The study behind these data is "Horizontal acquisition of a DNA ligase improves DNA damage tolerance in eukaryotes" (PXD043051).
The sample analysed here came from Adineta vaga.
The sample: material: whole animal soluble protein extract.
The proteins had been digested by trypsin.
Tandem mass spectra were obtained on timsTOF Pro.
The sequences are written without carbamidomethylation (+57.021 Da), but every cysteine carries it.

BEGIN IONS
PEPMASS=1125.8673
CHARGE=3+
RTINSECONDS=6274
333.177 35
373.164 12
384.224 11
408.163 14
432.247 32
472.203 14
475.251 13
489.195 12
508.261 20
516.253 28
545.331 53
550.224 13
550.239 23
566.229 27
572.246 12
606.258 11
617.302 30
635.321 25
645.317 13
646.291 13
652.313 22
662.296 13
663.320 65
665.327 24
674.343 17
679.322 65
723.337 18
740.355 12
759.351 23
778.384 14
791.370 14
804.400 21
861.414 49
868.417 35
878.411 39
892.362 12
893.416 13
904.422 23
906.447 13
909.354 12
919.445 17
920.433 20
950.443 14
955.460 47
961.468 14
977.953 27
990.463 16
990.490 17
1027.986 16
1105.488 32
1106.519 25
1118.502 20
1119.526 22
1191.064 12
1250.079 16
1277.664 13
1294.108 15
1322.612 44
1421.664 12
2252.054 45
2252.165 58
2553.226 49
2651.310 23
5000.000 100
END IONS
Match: AFMEALQAGADISM[Oxidation]IGQFGVGFYSCYLVADK
Estimated confidence: 90%
Modifications: oxidation on M14 | Theoretical neutral mass: 3374.5662 Da | Cleavages seen: 14 of 30 | Neutral mass: 3374.580 Da | Residues whose order the peaks leave open: A1-A5, A8-G9, I12-G19, G21-F22, C25-Y26, A29-K31
Assigned peaks:
333.177	y3
384.224	internal-ALQA
432.247	y4
545.331	y5
550.239	b5
635.321	a6
645.317	b6-H2O
663.320	b6
791.370	b7
868.417	y7
919.445	b9
955.460	y8
990.463	b10
1105.488	b11
1118.502	y9
1322.612	y11
1421.664	y12